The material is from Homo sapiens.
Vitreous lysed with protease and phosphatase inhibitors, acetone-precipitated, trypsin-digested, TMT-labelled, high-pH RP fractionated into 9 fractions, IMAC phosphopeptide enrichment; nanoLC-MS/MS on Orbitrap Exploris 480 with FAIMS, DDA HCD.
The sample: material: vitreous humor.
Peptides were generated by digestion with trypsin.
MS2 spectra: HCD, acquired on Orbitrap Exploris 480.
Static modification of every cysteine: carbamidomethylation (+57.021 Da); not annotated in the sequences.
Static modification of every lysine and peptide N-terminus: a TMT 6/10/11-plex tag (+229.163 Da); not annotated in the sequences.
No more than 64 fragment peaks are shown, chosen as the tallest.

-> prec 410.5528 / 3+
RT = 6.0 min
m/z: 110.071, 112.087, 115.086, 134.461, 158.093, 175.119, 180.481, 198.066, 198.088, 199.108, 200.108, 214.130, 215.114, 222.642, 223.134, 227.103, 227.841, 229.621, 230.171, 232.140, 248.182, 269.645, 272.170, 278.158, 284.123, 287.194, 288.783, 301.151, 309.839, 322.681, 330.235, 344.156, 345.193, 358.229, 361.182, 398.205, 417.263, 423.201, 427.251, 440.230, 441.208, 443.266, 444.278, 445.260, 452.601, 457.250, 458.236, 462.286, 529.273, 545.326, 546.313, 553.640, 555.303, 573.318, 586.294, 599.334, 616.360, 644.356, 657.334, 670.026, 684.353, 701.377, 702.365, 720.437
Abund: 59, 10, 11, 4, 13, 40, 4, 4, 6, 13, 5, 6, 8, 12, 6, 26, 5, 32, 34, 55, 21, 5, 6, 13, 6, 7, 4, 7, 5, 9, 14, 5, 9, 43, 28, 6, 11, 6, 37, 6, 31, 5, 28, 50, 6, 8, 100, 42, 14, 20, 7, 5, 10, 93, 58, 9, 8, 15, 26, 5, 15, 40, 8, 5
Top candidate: QQTGGAPEGR, 0.99
Modified residues: only the fixed ones; Formula: C47[13C]4H85N16[15N]O18; Species: Homo sapiens; Neutral mass: 1228.637 Da; Order not fixed by the main ion series: Q2-G4
Marked peaks: y1 at 175.12; y2 at 232.14; y3 at 361.18; y4 at 458.24; y4++ at 229.62; y5 at 529.27; y6 at 586.29; b1 at 358.23; b4 at 644.36; b5 at 701.38; y1-NH3 at 158.09; y2-H2O at 214.13; y2-NH3 at 215.11; y3-NH3 at 344.16; y4-H2O at 440.23; y4-NH3 at 441.21; b5-NH3 at 684.35; a1 at 330.24; a4 at 616.36; int. PE-CO at 199.11; int. PE at 227.10; int. PEG at 284.12; imm(R-NH3) at 112.09; intact tag at 230.17